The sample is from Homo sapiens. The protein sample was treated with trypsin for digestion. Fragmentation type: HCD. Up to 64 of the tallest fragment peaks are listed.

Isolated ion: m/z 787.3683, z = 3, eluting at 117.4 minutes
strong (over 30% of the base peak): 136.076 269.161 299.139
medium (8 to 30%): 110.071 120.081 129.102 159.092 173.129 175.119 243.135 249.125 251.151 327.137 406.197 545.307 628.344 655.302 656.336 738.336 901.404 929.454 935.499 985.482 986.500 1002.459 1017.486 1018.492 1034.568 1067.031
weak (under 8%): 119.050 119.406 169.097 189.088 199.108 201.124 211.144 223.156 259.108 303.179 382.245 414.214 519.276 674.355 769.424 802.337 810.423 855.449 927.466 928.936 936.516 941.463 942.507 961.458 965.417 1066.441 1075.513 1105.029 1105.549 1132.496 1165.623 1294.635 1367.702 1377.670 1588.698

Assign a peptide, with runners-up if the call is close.
YYILRPEVMETYM[+15.9949]YMWR
How sure: very likely
Lower-ranked matches: none found

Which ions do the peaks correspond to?
136.076  imm. Y
159.092  imm. W
175.119  y1
299.139  a2
327.137  b2
655.302  y4
738.336  y5-CH4SO
802.337  y5
901.404  y6-CH4SO
935.499  b7
985.482  y15-CH4SO²⁺
1017.486  y15²⁺
1034.568  b8
1066.441  y7

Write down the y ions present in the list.
y1, y4, y5, y7 and y15.